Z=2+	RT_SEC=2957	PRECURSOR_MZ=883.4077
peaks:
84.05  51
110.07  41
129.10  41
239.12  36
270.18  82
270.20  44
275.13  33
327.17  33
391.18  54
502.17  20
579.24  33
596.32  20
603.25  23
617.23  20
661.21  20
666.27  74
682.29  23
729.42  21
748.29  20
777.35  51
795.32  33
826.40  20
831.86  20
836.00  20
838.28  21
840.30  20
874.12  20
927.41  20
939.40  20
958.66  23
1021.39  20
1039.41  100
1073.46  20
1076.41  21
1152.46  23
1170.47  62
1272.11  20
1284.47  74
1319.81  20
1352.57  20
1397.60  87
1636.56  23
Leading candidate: LVGVLNMEDESGMDEK
Confidence: 90%
Elemental formula: C72H120N18O29S2
Calculated monoisotopic mass: 1764.7910 Da
Error: +5.6 ppm
Matched intensity: 35%
Backbone bonds with an ion: 7 of 15
Protein match: Inorganic pyrophosphatase (ppa, P56153)
Residues: 88-103
Observed mass: 1764.801 Da
Assigned peaks:
1039.41	y9
270.18	b3
666.27	y6
1284.47	y11
391.18	y3
129.10	y1-H2O
579.24	y5
795.32	y7
1021.39	y9-H2O

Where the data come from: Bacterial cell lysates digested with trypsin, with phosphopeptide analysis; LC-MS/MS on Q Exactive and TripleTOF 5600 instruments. Sample details: organism: Helicobacter pylori. Digest: trypsin.